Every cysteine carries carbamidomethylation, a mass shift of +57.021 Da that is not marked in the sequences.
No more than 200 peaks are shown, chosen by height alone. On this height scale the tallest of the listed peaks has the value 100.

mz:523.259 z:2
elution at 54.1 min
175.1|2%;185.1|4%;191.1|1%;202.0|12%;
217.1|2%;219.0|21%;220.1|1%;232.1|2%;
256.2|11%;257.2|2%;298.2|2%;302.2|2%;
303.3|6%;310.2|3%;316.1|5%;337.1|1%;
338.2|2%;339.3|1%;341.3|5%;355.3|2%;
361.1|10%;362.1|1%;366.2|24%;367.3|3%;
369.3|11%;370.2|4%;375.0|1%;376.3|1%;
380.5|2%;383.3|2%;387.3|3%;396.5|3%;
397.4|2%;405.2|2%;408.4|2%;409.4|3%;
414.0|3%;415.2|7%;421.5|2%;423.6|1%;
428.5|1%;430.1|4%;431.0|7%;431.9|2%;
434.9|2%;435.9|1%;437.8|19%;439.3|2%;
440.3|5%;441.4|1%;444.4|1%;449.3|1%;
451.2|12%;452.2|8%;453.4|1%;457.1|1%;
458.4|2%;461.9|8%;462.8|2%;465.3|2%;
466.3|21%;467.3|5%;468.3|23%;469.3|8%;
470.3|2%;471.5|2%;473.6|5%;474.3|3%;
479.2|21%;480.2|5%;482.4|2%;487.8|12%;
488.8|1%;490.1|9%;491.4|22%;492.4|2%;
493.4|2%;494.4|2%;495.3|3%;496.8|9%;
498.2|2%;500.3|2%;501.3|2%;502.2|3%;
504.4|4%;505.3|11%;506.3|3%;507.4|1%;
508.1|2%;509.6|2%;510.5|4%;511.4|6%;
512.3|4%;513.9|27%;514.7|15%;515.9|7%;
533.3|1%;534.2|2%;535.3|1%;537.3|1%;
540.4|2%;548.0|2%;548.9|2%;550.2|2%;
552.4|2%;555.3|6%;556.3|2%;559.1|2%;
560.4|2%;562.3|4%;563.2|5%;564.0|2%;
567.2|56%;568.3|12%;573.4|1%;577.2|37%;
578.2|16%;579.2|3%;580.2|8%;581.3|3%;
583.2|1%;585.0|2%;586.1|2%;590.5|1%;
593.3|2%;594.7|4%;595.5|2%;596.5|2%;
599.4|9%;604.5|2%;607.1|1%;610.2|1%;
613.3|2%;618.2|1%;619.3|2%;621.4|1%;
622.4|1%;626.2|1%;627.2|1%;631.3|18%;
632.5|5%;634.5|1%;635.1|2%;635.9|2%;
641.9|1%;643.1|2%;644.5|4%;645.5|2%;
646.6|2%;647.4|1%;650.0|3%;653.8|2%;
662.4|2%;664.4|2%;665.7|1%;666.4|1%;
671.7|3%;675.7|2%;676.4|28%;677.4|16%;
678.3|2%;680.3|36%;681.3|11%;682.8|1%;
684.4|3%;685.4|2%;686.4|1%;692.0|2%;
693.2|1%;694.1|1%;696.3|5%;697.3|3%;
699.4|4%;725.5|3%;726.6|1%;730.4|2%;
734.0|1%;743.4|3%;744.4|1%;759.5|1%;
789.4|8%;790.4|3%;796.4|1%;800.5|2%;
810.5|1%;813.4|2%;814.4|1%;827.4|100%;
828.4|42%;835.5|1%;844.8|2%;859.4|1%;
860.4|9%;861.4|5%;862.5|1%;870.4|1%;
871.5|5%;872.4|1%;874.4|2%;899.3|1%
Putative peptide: AM[+15.9949]FITYQR
Reliability: very strong
Chemical formula: C47H72N12O13S; Share of listed intensity explained: 37%; Backbone bonds with an ion: 7 of 7; Observed mass: 1044.503 Da; Residues whose order the peaks leave open: none
Fragment assignments: 175.1 = y_1 | 219.0 = b_2 | 366.2 = b_3 | 367.3 = b_3 M+1 | 451.2 = a_4 | 466.3 = y_3 | 467.3 = y_3 M+1 | 479.2 = b_4 | 480.2 = b_4 M+1 | 487.8 = y_7 2+ | 562.3 = b_5-H2O | 567.2 = y_4 | 568.3 = y_4 M+1 | 580.2 = b_5 | 581.3 = b_5 M+1 | 662.4 = y_5-H2O | 680.3 = y_5 | 681.3 = y_5 M+1 | 743.4 = b_6 | 744.4 = b_6 M+1 | 827.4 = y_6 | 828.4 = y_6 M+1

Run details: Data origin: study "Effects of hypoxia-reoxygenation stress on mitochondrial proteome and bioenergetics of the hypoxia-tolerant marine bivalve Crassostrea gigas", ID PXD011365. This sample is of Magallana gigas origin. Sample conditions: material: gill mitochondria; extract: phosphoprotein-enriched mitochondrial proteins. Protease: trypsin. Precursors were fragmented using CID. Fragment m/z values are accurate only to about 0.5.